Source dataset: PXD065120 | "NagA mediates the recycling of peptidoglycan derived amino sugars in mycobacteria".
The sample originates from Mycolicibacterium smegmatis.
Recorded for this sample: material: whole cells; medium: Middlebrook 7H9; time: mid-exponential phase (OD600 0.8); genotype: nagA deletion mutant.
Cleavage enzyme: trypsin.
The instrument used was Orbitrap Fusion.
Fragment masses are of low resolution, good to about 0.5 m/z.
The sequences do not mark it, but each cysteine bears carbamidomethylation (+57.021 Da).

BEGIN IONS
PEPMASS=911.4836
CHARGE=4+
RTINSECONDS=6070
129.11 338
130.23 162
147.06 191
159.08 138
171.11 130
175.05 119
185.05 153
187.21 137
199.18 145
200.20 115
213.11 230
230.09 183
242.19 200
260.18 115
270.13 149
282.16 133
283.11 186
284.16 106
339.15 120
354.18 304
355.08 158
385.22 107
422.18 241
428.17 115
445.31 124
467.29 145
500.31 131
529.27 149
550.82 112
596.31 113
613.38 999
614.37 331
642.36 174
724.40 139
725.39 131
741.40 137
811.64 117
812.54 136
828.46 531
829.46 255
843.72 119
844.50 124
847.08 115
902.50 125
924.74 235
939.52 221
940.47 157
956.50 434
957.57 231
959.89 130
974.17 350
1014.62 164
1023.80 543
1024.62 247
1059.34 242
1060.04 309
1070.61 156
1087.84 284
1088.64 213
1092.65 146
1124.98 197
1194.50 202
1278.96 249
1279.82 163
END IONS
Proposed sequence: AKAEELGLTWLAEIGAHGVVAGPDSTLQSQPANAIK [90%]
Elemental formula: C161H260N44O52
Calculated mass: 3641.9053 Da
Error: -0.0 ppm
Intensity explained: 53%
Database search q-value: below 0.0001
Source protein: Probable acetyl-CoA acetyltransferase (MSMEG_4920, A0R1Y7)
Protein positions: 259-294
Taxon: Mycolicibacterium smegmatis
Observed mass: 3641.905 Da
Labelled peaks:
129.11	y1-H2O
147.06	y1
159.08	W immonium
242.19	y2-H2O
260.18	y2
428.17	y4-NH3
445.31	y4
529.27	b5
596.31	y6-NH3
613.38	y6
614.37	y6 13C
642.36	b6
724.40	y7-NH3
741.40	y7
812.54	b8
828.46	y8
829.46	y8 13C
924.74	b18(2+)
939.52	y9-NH3 or b28(3+)
956.50	y9
957.57	y9 13C
974.17	b19(2+)
1014.62	b20-H2O(2+)
1023.80	b20(2+)
1060.04	y22(2+)
1087.84	b22(2+)